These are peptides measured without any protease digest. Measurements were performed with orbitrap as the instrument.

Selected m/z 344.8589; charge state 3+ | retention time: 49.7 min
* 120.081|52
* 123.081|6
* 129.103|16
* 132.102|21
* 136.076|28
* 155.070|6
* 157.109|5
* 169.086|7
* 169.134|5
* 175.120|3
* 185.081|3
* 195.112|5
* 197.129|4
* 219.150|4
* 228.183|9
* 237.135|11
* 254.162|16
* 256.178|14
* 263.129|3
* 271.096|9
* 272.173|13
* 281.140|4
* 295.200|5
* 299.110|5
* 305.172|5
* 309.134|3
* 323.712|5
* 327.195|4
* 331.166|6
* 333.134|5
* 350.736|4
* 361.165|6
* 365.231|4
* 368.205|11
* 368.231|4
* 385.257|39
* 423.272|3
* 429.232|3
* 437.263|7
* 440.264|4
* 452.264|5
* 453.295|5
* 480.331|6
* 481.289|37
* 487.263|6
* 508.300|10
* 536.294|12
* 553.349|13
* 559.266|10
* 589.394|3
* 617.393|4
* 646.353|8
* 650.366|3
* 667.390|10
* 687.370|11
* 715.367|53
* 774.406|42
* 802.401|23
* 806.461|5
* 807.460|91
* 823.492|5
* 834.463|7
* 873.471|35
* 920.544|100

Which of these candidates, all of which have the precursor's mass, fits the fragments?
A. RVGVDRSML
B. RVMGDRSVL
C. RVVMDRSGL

B, RVMGDRSVL. How many b and y ions match? 2 for A, 6 for B and 2 for C.

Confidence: very strong
Peak assignments: b2-NH3^2 120.081, y1 132.102, a2 228.183, b2 256.178, b5 559.266, y6 646.353, a6 687.370, b6 715.367, a7 774.406, b7 802.401